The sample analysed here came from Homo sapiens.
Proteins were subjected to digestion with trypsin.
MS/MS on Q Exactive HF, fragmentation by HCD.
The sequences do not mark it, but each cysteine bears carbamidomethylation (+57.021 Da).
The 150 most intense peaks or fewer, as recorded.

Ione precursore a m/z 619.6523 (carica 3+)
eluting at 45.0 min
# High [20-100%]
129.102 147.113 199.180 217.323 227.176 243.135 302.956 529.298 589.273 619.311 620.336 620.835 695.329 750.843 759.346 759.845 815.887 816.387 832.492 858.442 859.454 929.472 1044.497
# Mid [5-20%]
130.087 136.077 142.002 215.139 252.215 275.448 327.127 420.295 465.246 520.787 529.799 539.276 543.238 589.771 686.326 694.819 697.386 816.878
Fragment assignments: y1 +K (147.113), y7 (858.442), y8 +A (929.472), y8++ (465.246), y9 +D (1044.497), y12++ +ESQ (694.819), y13++ +E (759.346), y14++ +I (815.887), b2 +IL (227.176), y1-H2O (129.102), y1-NH3 (130.087), y13-NH3++ (750.843), a2 (199.180), y13++ 13C (759.845), y14++ 13C (816.387)
Putative IDs:
1) ILIEESQDAPDHSKFK (highly likely)
Elemental formula: C82H129N21O28
Theoretical neutral mass: 1855.9316 Da
Error: +1.9 ppm
Share of listed intensity explained: 45%
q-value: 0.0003
From protein: Transcription factor E2F7 (E2F7, Q96AV8)